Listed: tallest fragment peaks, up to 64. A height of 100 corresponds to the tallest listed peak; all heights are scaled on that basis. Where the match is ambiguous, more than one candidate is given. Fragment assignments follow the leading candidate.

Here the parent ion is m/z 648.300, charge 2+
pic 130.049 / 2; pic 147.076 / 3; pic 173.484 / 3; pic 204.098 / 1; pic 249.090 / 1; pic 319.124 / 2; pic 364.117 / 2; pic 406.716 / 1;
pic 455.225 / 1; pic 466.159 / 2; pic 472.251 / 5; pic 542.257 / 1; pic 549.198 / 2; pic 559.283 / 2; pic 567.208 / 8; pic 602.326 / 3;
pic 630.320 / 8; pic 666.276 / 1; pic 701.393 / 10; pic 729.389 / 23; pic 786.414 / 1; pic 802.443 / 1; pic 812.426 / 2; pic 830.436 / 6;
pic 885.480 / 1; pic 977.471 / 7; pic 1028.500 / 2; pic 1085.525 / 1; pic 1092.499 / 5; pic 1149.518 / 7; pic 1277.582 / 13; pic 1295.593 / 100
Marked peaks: 147.076 [y(1)], 204.098 [y(2)], 319.124 [y(3)], 466.159 [y(4)], 567.208 [y(5)], 666.276 [y(6)], 472.251 [b(4)], 559.283 [b(5)], 630.320 [b(6)], 729.389 [b(7)], 830.436 [b(8)], 977.471 [b(9)], 1092.499 [b(10)], 1149.518 [b(11)], 130.049 [y(1)-NH3], 549.198 [y(5)-H2O], 455.225 [b(4)-NH3], 542.257 [b(5)-NH3], 812.426 [b(8)-H2O], 406.716 [b(8)-H2O^2], 1028.500 [b(10)-CH4SO], 1085.525 [b(11)-CH4SO], 602.326 [a(6)], 701.393 [a(7)], 802.443 [a(8)], 1295.593 [precursor], 364.117 [internal-TM[+15.9949]D]
Likeliest peptide: RISDSAVTM[+15.9949]DGQ (0.99)
Modified residues: oxidation on M9 | Chemical formula: C50H86N16O22S | Share of listed intensity explained: 91% | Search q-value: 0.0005 | Protein: Nuclear respiratory factor 1 (NRF1, Q16656) | Location: 483-494 | Species: Homo sapiens

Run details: The sample was taken from Homo sapiens. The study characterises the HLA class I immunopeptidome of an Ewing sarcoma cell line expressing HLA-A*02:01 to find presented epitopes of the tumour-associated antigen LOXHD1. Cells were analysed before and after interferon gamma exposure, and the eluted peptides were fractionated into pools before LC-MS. Experimental condition: run type: fraction series; strain: SK-N-MC expressing HLA-A*02:01; material: cells; health: Ewing sarcoma; treatment: untreated; extract: HLA class I peptides (bb7.2 immunoprecipitation); fraction: 2. The peptides were measured without protease digestion. Data were collected on Orbitrap Fusion.